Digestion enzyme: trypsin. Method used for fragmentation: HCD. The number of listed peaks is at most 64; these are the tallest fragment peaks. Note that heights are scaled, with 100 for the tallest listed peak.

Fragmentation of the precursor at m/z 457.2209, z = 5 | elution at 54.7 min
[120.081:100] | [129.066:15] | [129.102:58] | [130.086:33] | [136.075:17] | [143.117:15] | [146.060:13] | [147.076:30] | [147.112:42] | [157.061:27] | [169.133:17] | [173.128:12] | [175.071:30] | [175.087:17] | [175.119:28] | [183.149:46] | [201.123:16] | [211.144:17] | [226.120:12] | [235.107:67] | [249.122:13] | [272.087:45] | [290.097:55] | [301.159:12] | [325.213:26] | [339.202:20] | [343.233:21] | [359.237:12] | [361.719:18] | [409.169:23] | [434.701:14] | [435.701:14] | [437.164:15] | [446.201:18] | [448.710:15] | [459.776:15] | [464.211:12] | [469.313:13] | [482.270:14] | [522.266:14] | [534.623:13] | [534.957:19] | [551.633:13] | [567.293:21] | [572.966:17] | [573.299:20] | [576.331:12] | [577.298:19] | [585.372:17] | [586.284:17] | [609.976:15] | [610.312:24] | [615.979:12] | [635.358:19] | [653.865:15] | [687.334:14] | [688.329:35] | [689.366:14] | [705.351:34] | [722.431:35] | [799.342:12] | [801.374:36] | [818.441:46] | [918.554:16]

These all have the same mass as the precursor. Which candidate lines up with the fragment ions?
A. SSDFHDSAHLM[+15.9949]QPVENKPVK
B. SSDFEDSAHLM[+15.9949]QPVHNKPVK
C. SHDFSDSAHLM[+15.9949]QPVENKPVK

B = SSDFEDSAHLM[+15.9949]QPVHNKPVK. Matched b and y ions: 7 for A, 14 for B and 3 for C.

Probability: 99%
Assigned peaks:
  120.081 imm F
  129.102 y1-H2O
  290.097 b3
  272.087 b3-H2O
  147.112 y1
  722.431 y6
  130.086 y1-NH3
  175.071 b2
  147.076 a2
  157.061 b2-H2O
  409.169 a4
  343.233 y3
  573.299 y15+++ isotope
  534.957 y14+++ isotope
  361.719 y6++
  585.372 y5
  572.966 y15+++
  918.554 y8
  653.865 y11++
  437.164 b4
  459.776 y8++
  534.623 y14+++
  615.979 y16+++